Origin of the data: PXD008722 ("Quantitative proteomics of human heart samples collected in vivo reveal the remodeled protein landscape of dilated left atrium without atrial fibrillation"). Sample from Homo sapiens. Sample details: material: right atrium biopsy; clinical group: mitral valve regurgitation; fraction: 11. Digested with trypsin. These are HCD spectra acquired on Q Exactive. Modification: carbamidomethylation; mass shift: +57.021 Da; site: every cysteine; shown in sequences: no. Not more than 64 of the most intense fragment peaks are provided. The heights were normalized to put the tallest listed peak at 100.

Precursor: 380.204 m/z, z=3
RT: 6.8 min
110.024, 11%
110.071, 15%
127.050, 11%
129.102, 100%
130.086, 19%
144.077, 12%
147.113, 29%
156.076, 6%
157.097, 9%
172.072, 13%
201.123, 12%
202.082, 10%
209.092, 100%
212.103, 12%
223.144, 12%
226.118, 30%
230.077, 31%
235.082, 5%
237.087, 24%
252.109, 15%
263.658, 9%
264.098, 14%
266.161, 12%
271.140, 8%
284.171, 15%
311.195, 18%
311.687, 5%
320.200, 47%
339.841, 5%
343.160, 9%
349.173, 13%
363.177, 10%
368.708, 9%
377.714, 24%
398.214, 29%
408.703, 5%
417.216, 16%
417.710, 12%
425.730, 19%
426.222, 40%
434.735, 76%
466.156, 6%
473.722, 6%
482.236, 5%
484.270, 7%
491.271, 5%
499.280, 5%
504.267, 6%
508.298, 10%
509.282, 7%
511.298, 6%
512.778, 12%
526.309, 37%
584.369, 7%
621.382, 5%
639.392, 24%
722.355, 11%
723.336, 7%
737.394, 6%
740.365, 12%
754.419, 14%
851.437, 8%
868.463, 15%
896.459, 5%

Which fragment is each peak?
147.113 -> y(1) +K, 284.171 -> y(2) +H, 398.214 -> y(3) +N, 526.309 -> y(4) +K, 263.658 -> y(4)^2, 639.392 -> y(5) +I, 320.200 -> y(5)^2, 754.419 -> y(6) +D, 377.714 -> y(6)^2, 868.463 -> y(7) +N, 434.735 -> y(7)^2, 484.270 -> y(8)^2 +V, 512.778 -> y(9)^2 +G, 172.072 -> b(2) +NG, 271.140 -> b(3) +V, 129.102 -> y(1)-18, 130.086 -> y(1)-17, 266.161 -> y(2)-18, 508.298 -> y(4)-18, 509.282 -> y(4)-17, 311.687 -> y(5)-17^2, 737.394 -> y(6)-17, 368.708 -> y(6)-18^2, 851.437 -> y(7)-17, 425.730 -> y(7)-18^2, 426.222 -> y(7)-17^2, 504.267 -> y(9)-17^2, 144.077 -> a(2), 157.097 -> int. GV, 202.082 -> int. ND-28, 230.077 -> int. ND, 252.109 -> int. NH, 343.160 -> int. NDI, 110.071 -> H immonium

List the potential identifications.
NGVNDIKNHK
Confidence: very strong, 99%